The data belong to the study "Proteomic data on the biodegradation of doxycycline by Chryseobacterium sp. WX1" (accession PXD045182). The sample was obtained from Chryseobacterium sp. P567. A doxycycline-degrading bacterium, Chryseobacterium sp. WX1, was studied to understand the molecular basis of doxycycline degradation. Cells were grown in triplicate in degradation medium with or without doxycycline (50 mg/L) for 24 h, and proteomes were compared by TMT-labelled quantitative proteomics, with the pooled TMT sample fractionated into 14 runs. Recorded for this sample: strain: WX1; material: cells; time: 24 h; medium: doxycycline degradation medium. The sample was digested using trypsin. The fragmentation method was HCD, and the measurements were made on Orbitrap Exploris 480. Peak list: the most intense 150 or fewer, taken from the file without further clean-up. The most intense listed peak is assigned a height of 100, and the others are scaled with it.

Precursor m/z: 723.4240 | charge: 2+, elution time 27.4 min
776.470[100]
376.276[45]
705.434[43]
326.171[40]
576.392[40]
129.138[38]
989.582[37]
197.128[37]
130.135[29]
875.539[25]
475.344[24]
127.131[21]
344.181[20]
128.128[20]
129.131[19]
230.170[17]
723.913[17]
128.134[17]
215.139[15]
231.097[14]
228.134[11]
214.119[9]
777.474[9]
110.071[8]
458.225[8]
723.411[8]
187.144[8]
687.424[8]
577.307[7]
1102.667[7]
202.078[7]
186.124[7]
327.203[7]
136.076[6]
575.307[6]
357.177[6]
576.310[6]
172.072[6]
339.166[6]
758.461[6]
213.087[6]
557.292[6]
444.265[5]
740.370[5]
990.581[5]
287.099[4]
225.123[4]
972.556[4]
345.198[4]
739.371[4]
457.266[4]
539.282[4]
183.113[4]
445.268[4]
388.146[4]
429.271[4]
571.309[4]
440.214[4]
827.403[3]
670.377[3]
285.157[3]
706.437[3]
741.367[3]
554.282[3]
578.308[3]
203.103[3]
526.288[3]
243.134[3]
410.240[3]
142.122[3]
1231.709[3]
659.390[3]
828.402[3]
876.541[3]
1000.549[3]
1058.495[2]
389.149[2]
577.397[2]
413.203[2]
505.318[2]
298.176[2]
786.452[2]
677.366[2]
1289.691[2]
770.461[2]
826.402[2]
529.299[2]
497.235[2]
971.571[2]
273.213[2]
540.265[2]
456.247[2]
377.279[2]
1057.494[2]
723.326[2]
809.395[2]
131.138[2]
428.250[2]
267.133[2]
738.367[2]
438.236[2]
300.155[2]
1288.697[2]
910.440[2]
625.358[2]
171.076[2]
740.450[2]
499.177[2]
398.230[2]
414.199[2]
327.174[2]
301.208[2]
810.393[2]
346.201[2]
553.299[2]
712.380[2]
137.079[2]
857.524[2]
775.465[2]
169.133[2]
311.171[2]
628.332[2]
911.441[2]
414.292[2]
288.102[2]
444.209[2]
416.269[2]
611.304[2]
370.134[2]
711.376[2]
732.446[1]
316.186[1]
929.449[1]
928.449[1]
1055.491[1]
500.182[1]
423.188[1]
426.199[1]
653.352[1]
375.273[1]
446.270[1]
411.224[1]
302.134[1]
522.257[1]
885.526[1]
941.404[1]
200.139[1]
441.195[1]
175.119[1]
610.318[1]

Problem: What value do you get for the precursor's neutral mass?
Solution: 1444.833 Da, where the mass equals 2 times (m/z − 1.00728).

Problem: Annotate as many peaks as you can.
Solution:
376.276 → y1
475.344 → y2
576.392 → y3
705.434 → y4
776.470 → y5
875.539 → y6
989.582 → y7
1102.667 → y8
1231.709 → y9
215.139 → b2
344.181 → b3
457.266 → b4
571.309 → b5
670.377 → b6
687.424 → y4-H2O
758.461 → y5-H2O
857.524 → y6-H2O
429.271 → y6-H2O^2+
971.571 → y7-H2O
972.556 → y7-NH3
197.128 → b2-H2O
326.171 → b3-H2O
553.299 → b5-H2O
554.282 → b5-NH3
653.352 → b6-NH3
187.144 → a2
316.186 → a3
186.124 → internal-NV-CO
200.139 → internal-IN-CO
203.103 → internal-TE-CO
213.087 → internal-TE-H2O
214.119 → internal-NV
225.123 → internal-EI-H2O
228.134 → internal-IN
231.097 → internal-TE
243.134 → internal-EI
285.157 → internal-NVA
300.155 → internal-VAE
302.134 → internal-AET
327.203 → internal-INV
339.166 → internal-EIN-H2O
357.177 → internal-EIN
414.199 → internal-NVAE
456.247 → internal-EINV
458.225 → internal-TEIN
230.170 → whole tag
127.131 → reporter
128.128 → reporter
128.134 → reporter
129.131 → reporter
129.138 → reporter
130.135 → reporter
131.138 → reporter
327.174 → b3-H2O iso1
377.279 → y1 iso1
577.397 → y3 iso1
706.437 → y4 iso1
777.474 → y5 iso1
876.541 → y6 iso1
990.581 → y7 iso1

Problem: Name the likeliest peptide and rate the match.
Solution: ITEINVAETVK(+229.16)
Estimated probability: 99%
Other contenders: nothing close

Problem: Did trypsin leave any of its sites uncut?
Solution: No missed sites.

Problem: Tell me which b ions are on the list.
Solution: b2, b3, b4, b5 and b6.